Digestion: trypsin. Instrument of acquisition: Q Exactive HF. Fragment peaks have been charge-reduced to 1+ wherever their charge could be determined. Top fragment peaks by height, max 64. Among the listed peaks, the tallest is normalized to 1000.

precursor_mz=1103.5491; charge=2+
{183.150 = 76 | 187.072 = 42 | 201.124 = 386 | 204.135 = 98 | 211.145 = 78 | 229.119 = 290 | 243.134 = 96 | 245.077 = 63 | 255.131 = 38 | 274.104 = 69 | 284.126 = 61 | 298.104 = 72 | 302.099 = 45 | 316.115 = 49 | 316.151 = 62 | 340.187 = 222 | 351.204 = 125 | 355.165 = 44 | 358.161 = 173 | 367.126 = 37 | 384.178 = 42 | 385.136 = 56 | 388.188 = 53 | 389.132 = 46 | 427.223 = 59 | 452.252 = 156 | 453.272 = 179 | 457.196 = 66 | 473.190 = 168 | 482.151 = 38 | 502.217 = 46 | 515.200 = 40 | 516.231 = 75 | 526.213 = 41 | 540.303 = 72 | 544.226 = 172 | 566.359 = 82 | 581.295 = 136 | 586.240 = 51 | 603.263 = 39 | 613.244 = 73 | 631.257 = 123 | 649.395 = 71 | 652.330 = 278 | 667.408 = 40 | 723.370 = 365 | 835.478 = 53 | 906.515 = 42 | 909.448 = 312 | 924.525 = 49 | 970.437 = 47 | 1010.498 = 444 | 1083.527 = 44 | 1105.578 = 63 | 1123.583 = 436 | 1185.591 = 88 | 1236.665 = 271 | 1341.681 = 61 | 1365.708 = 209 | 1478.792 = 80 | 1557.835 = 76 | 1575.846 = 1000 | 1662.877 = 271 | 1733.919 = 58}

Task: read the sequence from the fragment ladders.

The precursor m/z of 1103.5491 at charge 2+ translates to a neutral mass of 2205.084 Da.

Here is the y series, read from the C-terminus and starting from water plus a proton (19.018):
y2 204.135: +185.117 = a gap that may be G + K (this step gives no order)
y3 351.204: +147.069 = F
y4 452.252: +101.048 = T
y5 581.295: +129.043 = E
y6 652.330: +71.035 = A
y7 723.370: +71.040 = A
y8 909.448: +186.078 = W
y9 1010.498: +101.050 = T
y10 1123.583: +113.085 = L/I
y11 1236.665: +113.082 = L/I
y12 1365.708: +129.043 = E
y13 1478.792: +113.084 = L/I
y14 1575.846: +97.054 = P
y15 1662.877: +87.031 = S
y16 1733.919: +71.042 = A
Whole peptide (MH+) minus the last y ion: 472.17 = an unread stretch

With a proton (1.007) as the starting point, the b ladder from the N-terminus reads:
b2 229.119: +228.112 = a gap that may be D + L/I, or E + V, or M + P (this step gives no order)
b3 358.161: +129.042 = E
b4 473.190: +115.029 = D
b5 544.226: +71.036 = A
b6 631.257: +87.031 = S
b 970.437: +339.180 = an unread stretch
b 1083.527: +113.090 = L/I

That gives [228.112]EDASPLELLTWAAETF[185.117]; these steps do not settle the rest. Each L may be isoleucine.

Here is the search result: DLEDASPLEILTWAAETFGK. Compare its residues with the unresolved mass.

228.112 Da is DL, whose residues add up to 228.111.
185.117 Da is GK, whose residues add up to 185.116.
Total: 2205.084 Da calculated, 2205.084 Da from the precursor.

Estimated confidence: 99%
Peaks accounted for:
* 183.150 = int(PL-28)
* 187.072 = int(DA)
* 201.124 = a2
* 204.135 = y2
* 211.145 = int(PL)
* 229.119 = b2
* 243.134 = int(LE)
* 245.077 = int(ED)
* 274.104 = int(DAS)
* 298.104 = int(EDA-18)
* 316.115 = int(EDA)
* 340.187 = int(PLE)
* 351.204 = y3
* 358.161 = b3
* 427.223 = int(SPLE)
* 452.252 = y4
* 453.272 = int(PLEI)
* 473.190 = b4
* 516.231 = a5
* 526.213 = b5-18
* 544.226 = b5
* 566.359 = int(PLEIL)
* 581.295 = y5
* 603.263 = a6
* 613.244 = b6-18
* 631.257 = b6
* 652.330 = y6
* 667.408 = int(PLEILT)
* 723.370 = y7
* 909.448 = y8
* 970.437 = b9
* 1010.498 = y9
* 1083.527 = b10
* 1105.578 = y10-18
* 1123.583 = y10
* 1236.665 = y11
* 1365.708 = y12
* 1478.792 = y13
* 1557.835 = y14-18
* 1575.846 = y14
* 1662.877 = y15
* 1733.919 = y16